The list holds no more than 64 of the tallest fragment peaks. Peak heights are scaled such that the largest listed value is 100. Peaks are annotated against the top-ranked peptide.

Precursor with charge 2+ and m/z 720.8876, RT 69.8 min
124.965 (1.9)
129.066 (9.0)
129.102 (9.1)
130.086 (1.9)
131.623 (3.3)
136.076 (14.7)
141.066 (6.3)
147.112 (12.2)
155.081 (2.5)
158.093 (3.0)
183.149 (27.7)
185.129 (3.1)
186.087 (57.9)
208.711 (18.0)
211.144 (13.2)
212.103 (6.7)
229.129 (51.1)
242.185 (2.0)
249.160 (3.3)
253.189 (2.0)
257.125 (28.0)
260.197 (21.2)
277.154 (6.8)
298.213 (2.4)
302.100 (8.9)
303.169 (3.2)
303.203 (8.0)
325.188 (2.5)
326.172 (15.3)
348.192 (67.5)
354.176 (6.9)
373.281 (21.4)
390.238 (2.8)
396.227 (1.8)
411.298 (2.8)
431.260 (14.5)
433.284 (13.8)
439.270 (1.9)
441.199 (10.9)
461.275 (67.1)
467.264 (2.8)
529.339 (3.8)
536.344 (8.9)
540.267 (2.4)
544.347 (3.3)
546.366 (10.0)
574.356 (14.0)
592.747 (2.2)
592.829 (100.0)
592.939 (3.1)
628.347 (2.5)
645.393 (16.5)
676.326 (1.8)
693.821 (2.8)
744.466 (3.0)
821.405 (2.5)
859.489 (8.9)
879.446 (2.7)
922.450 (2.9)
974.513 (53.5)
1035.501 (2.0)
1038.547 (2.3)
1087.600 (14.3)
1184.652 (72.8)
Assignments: 147.11 [y1 +K], 303.20 [y3 +GV], 431.26 [y4 +Q], 544.35 [y5 +I], 645.39 [y6 +T], 744.47 [y7 +V], 859.49 [y8 +D], 974.51 [y9 +D], 1087.60 [y10 +I], 1184.65 [y11 +P], 592.83 [y11++], 628.35 [y12++ +A], 129.07 [b2 +AG], 186.09 [b3 +G], 257.13 [b4 +A], 354.18 [b5 +P], 467.26 [b6 +I], 129.10 [y1-H2O], 130.09 [y1-NH3], 158.09 [a3], 229.13 [a4], 439.27 [a6], 183.15 [internal PI-CO], 211.14 [internal PI], 326.17 [internal PID], 441.20 [internal PIDD], 540.27 [internal PIDDV]
Best candidate: AGGAPIDDVTIQGVK, 0.99
PTMs: none; Molecular formula: C62H105N17O22; Mass error: -0.9 ppm; Intensity explained: 61%; Bond coverage: 12 of 14; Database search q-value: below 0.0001; Species: Liquorilactobacillus hordei; Neutral mass: 1439.761 Da; Order not fixed by the main ion series: A1-G2, G13-V14

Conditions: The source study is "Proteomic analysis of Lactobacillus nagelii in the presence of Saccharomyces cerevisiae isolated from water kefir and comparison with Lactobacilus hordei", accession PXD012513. Recorded for this sample: organism: Liquorilactobacillus hordei; strain: TMW 1.1822; material: whole culture cells; treatment: none (single culture); time: 10 hour; medium: water kefir medium. Digested with trypsin. The instrument in this experiment was Q Exactive HF; ions were fragmented by HCD.